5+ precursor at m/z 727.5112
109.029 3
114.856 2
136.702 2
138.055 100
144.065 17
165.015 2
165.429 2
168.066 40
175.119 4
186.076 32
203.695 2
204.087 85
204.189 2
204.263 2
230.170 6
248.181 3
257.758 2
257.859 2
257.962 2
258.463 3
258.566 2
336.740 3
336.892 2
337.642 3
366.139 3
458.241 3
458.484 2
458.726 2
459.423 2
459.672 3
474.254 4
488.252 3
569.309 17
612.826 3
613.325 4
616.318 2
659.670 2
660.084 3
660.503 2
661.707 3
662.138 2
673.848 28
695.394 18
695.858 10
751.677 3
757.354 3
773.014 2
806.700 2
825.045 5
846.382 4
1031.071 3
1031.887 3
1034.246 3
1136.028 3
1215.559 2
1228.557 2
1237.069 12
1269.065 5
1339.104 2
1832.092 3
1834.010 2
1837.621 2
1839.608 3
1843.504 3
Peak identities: no assignments
Candidates: unassigned
Observed mass: 3632.520 Da

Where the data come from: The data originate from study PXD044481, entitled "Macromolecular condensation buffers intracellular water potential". Sample: Mus musculus. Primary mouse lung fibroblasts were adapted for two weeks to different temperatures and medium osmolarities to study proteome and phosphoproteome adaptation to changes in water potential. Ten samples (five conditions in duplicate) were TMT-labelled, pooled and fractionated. Sample details: material: primary lung fibroblasts; tmt channels: control, hypoosmotic, hyperosmotic, low temperature, high temperature (duplicates) mixed in one run. The protease here was trypsin. Setup: Q Exactive, HCD.